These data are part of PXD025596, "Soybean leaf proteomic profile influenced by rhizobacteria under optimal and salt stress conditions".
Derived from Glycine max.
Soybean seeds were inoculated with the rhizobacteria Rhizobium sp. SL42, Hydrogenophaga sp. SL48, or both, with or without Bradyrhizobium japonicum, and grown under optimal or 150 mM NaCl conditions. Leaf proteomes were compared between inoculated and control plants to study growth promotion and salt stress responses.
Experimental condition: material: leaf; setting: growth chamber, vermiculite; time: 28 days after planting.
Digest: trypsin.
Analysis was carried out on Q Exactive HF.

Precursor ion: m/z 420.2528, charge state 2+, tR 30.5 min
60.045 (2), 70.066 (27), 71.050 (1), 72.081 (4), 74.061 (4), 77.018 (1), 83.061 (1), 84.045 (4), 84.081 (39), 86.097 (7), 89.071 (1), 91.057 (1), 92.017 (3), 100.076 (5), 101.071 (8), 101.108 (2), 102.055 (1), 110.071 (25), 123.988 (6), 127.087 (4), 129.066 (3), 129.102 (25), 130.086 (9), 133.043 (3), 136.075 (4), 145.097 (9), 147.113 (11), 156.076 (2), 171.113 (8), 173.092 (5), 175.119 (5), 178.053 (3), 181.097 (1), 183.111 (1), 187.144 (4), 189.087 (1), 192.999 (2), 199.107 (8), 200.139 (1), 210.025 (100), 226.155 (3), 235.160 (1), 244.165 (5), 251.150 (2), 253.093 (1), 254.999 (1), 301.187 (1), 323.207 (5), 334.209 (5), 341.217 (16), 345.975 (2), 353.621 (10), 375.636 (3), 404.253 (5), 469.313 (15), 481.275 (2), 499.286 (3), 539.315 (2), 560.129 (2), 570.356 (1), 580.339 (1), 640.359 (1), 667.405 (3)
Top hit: KATPTPPK
Conf.: very high
Other contenders: n/a
Modified residues: none
Formula: C38H66N10O11
Theoretical neutral mass: 838.4913 Da
Error: -0.2 ppm
Intensity explained: 35%
Bonds covered: 5 of 7
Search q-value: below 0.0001
Protein: Chlorophyll a-b binding protein, chloroplastic (LOC100806585, A0A0R0I8Z5)
Measured neutral mass: 838.491 Da
Residues whose order the peaks leave open: K1-A2, P4-T5
What each peak is: 70.066 is immonium P, 74.061 is immonium T, 84.081 is immonium K-NH3, 101.108 is a1, 129.102 is y1-H2O, 130.086 is y1-NH3, 147.113 is y1, 183.111 is b2-NH3, 200.139 is b2, 226.155 is y2-H2O, 244.165 is y2, 301.187 is b3, 323.207 is y3-H2O, 341.217 is y3, 481.275 is b5-H2O, 499.286 is b5, 539.315 is y5, 640.359 is y6